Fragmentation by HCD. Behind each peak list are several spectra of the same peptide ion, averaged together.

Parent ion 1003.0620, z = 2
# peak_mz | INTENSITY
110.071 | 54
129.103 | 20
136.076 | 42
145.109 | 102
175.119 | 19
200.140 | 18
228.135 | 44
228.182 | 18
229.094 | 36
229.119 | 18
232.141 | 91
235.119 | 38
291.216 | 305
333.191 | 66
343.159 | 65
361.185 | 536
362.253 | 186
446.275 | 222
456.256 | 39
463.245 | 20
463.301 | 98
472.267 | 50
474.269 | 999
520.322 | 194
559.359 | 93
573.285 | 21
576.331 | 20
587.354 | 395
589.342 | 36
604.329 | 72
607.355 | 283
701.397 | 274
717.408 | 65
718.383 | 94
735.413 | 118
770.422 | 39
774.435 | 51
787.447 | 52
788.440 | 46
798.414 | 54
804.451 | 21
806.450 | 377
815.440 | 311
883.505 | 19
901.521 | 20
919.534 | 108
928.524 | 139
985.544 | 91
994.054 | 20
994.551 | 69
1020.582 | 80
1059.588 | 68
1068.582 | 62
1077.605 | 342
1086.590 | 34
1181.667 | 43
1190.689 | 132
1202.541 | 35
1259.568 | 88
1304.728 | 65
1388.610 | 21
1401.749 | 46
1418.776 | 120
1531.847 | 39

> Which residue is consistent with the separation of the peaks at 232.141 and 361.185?
The two peaks differ by 129.044; this matches glutamate (E), residue mass 129.043.

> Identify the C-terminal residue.
Lysine [K].

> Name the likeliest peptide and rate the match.
[iTRAQ4plex]-SELINNLGTIAQSGTAK[iTRAQ4plex]
Probability: 0.99

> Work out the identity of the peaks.
b3 (474.269); b2 (361.185); b4 (587.354); y7 (806.450); y10 (1077.605); b6 (815.440); y1 (291.216); y5 (607.355); b5 (701.397); a3 (446.275); y4 (520.322); y2 (362.253); b7 (928.524); y11 (1190.689); y13 (1418.776); y6 (735.413); y8 (919.534); tag ion (145.109); y3 (463.301); y6-NH3 (718.383); a4 (559.359); b1 (232.141); b8 (985.544); y9 (1020.582); p-NH3^2+ (994.551); y10-H2O (1059.588); a2 (333.191); y6-H2O (717.408); y12 (1304.728); b9-H2O (1068.582); b6-NH3 (798.414); a6 (787.447); y13-NH3 (1401.749); y7-H2O (788.440); internal-IN (228.135); b10-H2O (1181.667); y14 (1531.847); b3-H2O (456.256); y5-H2O (589.342); internal-NN (229.094); b9 (1086.590); p-H2O^2+ (994.054); y8-H2O (901.521); internal-IN-CO (200.140)

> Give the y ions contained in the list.
y1, y2, y3, y4, y5, y6, y7, y8, y9, y10, y11, y12, y13 and y14.

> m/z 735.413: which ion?
The peak at m/z 735.413 belongs to y6, i.e. the last 6 residues (QSGTAK), charge 1+.

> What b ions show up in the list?
b1, b2, b3, b4, b5, b6, b7, b8 and b9.